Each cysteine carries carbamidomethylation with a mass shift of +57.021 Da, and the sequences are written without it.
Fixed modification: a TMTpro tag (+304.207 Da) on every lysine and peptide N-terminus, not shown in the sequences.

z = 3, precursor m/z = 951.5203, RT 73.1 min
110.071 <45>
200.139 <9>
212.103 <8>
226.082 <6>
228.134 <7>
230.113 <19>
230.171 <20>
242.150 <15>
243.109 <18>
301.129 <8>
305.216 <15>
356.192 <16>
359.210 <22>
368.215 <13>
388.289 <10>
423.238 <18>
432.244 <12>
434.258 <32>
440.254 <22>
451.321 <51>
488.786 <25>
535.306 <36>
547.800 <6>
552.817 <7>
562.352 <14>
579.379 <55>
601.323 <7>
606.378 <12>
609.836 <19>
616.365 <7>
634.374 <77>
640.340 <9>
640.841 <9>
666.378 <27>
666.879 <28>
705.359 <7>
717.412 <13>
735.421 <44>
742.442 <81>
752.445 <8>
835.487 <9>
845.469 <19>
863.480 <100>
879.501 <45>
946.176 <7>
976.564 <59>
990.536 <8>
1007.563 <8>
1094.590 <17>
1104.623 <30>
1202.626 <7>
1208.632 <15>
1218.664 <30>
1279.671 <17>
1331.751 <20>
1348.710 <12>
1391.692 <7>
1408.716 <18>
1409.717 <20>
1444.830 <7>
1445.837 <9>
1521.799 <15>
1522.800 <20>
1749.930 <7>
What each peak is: y1 +K = 451.321, y2 +Q = 579.379, y3 +Y = 742.442, y4 +H = 879.501, y4^2 = 440.254, y5 +Q = 1007.563, y6 +S = 1094.590, y6^2 = 547.800, y7 +N = 1208.632, y8 +A = 1279.671, y8^2 = 640.340, y9 +E = 1408.716, y10 +I = 1521.799, b1 +E = 434.258, b2 +T = 535.306, b3 +V = 634.374, b4 +T = 735.421, b5 +Q = 863.480, b6 +L = 976.564, b7 +Q = 1104.623, b8 +N = 1218.664, b9 +I = 1331.751, b10 +I = 1444.830, y2-NH3 = 562.352, y5-NH3 = 990.536, y9-NH3 = 1391.692, b3-H2O = 616.365, b4-H2O = 717.412, b5-H2O = 845.469, a3 = 606.378, a5 = 835.487, internal NI-CO = 200.139, internal TQ-H2O = 212.103, internal NI = 228.134, internal TQ = 230.113, internal QL = 242.150, internal QN = 243.109, internal HY = 301.129, internal LQN = 356.192, Imm-H = 110.071, intact tag = 305.216, y8^2 13C = 640.841, y9 13C = 1409.717, b10 13C = 1445.837, y10 13C = 1522.800
Top hit: ETVTQLQNIIEANSQHYQK, probability 99%
Modified residues: only the fixed ones
Monoisotopic mass: 2851.5325 Da
Explained intensity: 81%
Bonds covered: 18 of 18
Observed mass: 2851.539 Da

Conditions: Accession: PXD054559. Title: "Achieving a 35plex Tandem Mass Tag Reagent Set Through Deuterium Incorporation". The sample analysed here came from Homo sapiens. Conditions of this sample: material: cells. Protease used: trypsin. Fragmentation = HCD.